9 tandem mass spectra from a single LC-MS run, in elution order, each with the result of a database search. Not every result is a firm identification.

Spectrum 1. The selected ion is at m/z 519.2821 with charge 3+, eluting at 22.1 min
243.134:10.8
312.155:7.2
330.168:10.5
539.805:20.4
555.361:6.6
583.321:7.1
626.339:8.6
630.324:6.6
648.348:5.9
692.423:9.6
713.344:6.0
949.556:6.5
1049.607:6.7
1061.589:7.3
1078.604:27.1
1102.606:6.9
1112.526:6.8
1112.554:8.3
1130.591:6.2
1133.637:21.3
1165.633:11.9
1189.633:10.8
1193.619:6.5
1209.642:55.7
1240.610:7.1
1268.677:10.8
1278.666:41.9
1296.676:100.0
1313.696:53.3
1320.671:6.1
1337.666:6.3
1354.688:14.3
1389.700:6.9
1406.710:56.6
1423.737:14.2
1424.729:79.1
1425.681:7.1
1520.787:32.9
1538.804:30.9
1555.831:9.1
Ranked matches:
* ALKKNHKEEMSQL	confident
Modifications: none | Bonds covered: 7 of 12 | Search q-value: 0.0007 | Order not fixed by the main ion series: A1-N5, K7-E8
Peaks accounted for: 555.361 b(5); 692.423 b(6); 949.556 b(8); 1078.604 b(9); 539.805 b(9)++; 1209.642 b(10); 1296.676 b(11); 1424.729 b(12); 243.134 y(2)-NH3; 330.168 y(3)-NH3; 1354.688 y(11)-NH3; 1278.666 b(11)-H2O; 1406.710 b(12)-H2O; 1268.677 a(11); 1555.831 precursor

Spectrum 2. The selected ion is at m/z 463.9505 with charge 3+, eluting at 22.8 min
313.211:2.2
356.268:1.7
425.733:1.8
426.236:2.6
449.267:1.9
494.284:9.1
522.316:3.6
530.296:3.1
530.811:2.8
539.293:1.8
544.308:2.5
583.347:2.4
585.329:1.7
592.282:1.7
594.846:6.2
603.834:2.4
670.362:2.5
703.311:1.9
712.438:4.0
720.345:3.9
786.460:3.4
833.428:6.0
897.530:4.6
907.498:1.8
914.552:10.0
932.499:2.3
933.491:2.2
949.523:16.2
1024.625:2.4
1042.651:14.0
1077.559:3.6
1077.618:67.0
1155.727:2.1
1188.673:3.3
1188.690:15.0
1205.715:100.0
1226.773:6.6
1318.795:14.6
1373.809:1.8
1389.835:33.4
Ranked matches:
* AIKKVLQDRRY	confident
Modifications: none | Bonds covered: 6 of 10 | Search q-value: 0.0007 | Order not fixed by the main ion series: L6-D8, R9-Y11
Peaks accounted for: 494.284 y(3); 425.733 y(6)++; 949.523 y(7); 1077.618 y(8); 1205.715 y(9); 1318.795 y(10); 592.282 y(4)-NH3; 720.345 y(5)-NH3; 833.428 y(6)-NH3; 932.499 y(7)-NH3; 1188.690 y(9)-NH3; 594.846 y(9)-NH3++; 1389.835 precursor; 313.211 internal RR; 356.268 internal KKV

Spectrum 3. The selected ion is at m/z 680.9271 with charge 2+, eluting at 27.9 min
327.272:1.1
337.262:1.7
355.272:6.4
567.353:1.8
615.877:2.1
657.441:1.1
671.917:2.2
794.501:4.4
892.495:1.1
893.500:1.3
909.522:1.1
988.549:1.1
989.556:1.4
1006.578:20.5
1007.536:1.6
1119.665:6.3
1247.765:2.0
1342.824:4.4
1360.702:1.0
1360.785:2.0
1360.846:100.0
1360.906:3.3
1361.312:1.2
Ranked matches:
* KLIPDHIKRQL	confident
Modifications: none | Bonds covered: 5 of 10 | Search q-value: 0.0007 | Order not fixed by the main ion series: K1-L2, I7-L11
Peaks accounted for: 657.441 y(5); 794.501 y(6); 909.522 y(7); 1006.578 y(8); 1119.665 y(9); 355.272 b(3); 567.353 b(5); 892.495 y(7)-NH3; 989.556 y(8)-NH3; 337.262 b(3)-H2O; 327.272 a(3); 671.917 precursor-H2O++; 1360.846 precursor

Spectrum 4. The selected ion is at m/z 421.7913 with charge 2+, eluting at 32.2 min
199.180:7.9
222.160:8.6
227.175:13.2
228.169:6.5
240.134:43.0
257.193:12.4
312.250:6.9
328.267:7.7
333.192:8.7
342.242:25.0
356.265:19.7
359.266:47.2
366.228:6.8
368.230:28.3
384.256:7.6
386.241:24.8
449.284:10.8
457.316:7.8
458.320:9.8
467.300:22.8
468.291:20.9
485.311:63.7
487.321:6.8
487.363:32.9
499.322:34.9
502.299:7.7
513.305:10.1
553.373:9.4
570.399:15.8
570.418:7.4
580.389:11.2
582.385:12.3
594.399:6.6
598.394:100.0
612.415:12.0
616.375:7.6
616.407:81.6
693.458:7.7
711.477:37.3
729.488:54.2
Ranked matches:
* LLEKKVL	confident
Modifications: none | Bonds covered: 6 of 6 | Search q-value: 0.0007 | Order not fixed by the main ion series: none
Peaks accounted for: 359.266 y(3); 487.363 y(4); 616.407 y(5); 729.488 y(6); 227.175 b(2); 612.415 b(5); 711.477 b(6); 342.242 y(3)-NH3; 598.394 y(5)-H2O; 594.399 b(5)-H2O; 693.458 b(6)-H2O; 199.180 a(2); 356.265 internal KKV; 368.230 internal EKK-H2O; 386.241 internal EKK; 485.311 internal EKKV; 499.322 internal LEKK

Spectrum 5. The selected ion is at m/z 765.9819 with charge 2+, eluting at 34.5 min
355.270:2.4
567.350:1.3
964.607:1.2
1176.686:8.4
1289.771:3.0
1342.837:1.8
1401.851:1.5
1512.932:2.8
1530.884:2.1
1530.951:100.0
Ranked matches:
* KLIPDHIKRQLGL	probable
Modifications: none | Bonds covered: 4 of 12 | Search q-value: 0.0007 | Order not fixed by the main ion series: K1-L2, P4-D5, H6-L11, G12-L13
Peaks accounted for: 964.607 y(8); 1176.686 y(10); 1289.771 y(11); 355.270 b(3); 567.350 b(5); 1342.837 b(11); 1530.951 precursor

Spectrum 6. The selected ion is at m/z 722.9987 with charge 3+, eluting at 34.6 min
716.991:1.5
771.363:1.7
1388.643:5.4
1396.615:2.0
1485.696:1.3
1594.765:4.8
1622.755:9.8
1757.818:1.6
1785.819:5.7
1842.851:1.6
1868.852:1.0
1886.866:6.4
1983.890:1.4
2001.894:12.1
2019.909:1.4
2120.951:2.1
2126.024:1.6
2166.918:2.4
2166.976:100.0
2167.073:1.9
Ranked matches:
* GTPTREEIRCMNPHYTDF	probable
Modifications: none | Bonds covered: 7 of 17 | Order not fixed by the main ion series: G1-E7, I8-N12
Peaks accounted for: 1396.615 y(11); 771.363 b(7); 1388.643 b(12); 1485.696 b(13); 1622.755 b(14); 1785.819 b(15); 1886.866 b(16); 2001.894 b(17); 1868.852 b(16)-H2O; 1983.890 b(17)-H2O; 1594.765 a(14); 1757.818 a(15); 716.991 precursor-H2O+++; 2166.976 precursor

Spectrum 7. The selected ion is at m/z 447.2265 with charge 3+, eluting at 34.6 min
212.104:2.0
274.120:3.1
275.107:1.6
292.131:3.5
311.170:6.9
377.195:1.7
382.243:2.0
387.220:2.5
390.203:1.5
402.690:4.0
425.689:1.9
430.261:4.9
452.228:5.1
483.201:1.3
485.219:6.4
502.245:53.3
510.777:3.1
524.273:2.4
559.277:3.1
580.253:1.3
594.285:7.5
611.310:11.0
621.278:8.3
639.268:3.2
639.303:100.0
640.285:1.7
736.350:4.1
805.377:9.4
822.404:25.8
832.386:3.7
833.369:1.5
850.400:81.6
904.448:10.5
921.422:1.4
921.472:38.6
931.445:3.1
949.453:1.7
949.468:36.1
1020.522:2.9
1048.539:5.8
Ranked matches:
* RVMDHPNVVC(+57.02)L	confident
Modifications: carbamidomethylation on C10 | Bonds covered: 7 of 10 | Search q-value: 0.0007 | Order not fixed by the main ion series: R1-M3, C10-L11
Peaks accounted for: 292.131 y(2); 387.220 b(3); 502.245 b(4); 639.303 b(5); 736.350 b(6); 850.400 b(7); 949.468 b(8); 1048.539 b(9); 274.120 y(2)-H2O; 485.219 b(4)-NH3; 832.386 b(7)-H2O; 833.369 b(7)-NH3; 931.445 b(8)-H2O; 611.310 a(5); 822.404 a(7); 921.472 a(8); 212.104 internal PN; 311.170 internal PNV; 483.201 internal VMDH

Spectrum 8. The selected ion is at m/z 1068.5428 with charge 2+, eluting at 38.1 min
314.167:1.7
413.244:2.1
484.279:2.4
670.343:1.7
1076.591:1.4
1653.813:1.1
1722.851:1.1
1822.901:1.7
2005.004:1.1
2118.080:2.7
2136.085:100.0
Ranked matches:
* DVVVAGEFDQGSSSEKIQKL	probable
Modifications: none | Bonds covered: 6 of 19 | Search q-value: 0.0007 | Order not fixed by the main ion series: D1-V3, G6-E7, F8-Q10, G11-K19
Peaks accounted for: 1076.591 y(10); 1822.901 y(17); 314.167 b(3); 413.244 b(4); 484.279 b(5); 670.343 b(7); 2005.004 b(19); 2136.085 precursor

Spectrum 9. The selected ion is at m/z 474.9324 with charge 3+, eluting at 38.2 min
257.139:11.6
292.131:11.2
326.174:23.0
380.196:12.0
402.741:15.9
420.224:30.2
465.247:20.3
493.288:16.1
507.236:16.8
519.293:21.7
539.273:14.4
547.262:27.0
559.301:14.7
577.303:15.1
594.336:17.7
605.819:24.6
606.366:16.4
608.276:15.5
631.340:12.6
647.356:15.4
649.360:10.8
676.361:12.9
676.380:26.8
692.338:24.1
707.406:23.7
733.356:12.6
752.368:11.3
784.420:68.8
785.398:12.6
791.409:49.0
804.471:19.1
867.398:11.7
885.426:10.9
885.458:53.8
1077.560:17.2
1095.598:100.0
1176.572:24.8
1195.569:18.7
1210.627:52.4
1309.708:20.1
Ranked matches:
* LVDPLTHQVKIC(+57.02)	possible
* LVDPLTHQVKLC(+57.02)	possible
Peaks accounted for under the best match: 292.131 y(2); 420.224 y(3); 519.293 y(4); 647.356 y(5); 784.420 y(6); 885.458 y(7); 1095.598 y(9); 1210.627 y(10); 605.819 y(10)++; 1309.708 y(11); 326.174 internal DPL; 493.288 internal HQVK; 676.380 internal PLTHQV

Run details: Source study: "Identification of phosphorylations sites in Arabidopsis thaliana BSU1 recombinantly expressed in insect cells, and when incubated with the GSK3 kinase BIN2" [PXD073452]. Sampled organism(s): Arabidopsis thaliana. The study maps in vitro phosphorylation sites of the Arabidopsis phosphatase BSU1 (Kelch domain, phosphatase domain and full-length protein) expressed in baculovirus-infected insect cells. The proteins were analysed alone (control) or after incubation with the GSK3 kinase BIN2 expressed in E. coli, with ATP and MgCl2. Recombinant proteins run on SDS-PAGE, Coomassie-stained bands excised and digested with trypsin or chymotrypsin; nano-LC C18 reversed-phase separation with data-dependent MS/MS on a timsTOF Pro (PASEF) or Orbitrap Fusion (HCD, ion trap MS2). Digestion enzyme: chymotrypsin.